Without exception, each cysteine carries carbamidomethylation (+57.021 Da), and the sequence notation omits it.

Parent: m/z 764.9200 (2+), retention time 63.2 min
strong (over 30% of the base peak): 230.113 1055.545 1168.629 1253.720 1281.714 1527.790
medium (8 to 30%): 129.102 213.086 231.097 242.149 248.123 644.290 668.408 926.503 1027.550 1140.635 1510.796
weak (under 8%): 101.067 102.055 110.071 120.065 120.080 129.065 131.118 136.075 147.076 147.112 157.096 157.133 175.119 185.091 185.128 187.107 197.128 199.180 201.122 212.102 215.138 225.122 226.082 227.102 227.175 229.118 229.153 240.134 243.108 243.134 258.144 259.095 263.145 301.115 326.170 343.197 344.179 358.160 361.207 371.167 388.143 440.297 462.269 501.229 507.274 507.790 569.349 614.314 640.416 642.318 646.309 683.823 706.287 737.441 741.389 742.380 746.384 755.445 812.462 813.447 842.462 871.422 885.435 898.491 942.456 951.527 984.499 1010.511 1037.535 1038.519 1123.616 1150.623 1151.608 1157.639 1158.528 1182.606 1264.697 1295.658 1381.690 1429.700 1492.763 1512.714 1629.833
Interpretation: IAVREVSGNELIQT [high]
PTMs: none
Intensity explained: 66%
Bonds covered: 10 of 13
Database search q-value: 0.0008
Protein: Fatty acid-binding protein, intestinal (Fabp2, P55050)
Protein positions: 104-117
Protein's organism: Mus musculus
Measured neutral mass: 1527.825 Da
Ion assignments: {"y1-H2O": 102.055, "y1": 120.065, "a2": 157.133, "b2": 185.128, "internal VS": 187.107, "internal LI-CO": 199.180, "internal EV-CO": 201.122, "internal EL-CO": 215.138, "internal EL-H2O": 225.122, "internal LI": 227.175, "internal EV": 229.118, "y2-H2O": 230.113, "y2-NH3": 231.097, "internal IQ": 242.149, "internal EL": 243.134, "y2": 248.123, "internal GNE": 301.115, "y3-H2O": 343.197, "y3-NH3": 344.179, "y3": 361.207, "internal SGNE": 388.143, "b4": 440.297, "y11-H2O^2": 614.314, "a6": 640.416, "b6": 668.408, "b7": 755.445, "b8": 812.462, "b9": 926.503, "a10": 1027.550, "b10-H2O": 1037.535, "b10-NH3": 1038.519, "b10": 1055.545, "a11": 1140.635, "b11-H2O": 1150.623, "b11-NH3": 1151.608, "b11": 1168.629, "a12": 1253.720, "b12-NH3": 1264.697, "b12": 1281.714}

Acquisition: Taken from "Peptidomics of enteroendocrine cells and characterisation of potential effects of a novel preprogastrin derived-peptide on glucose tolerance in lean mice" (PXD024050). The analysed material came from Mus musculus. The experiment did not involve protease digestion of the sample. Spectrometer: Q Exactive.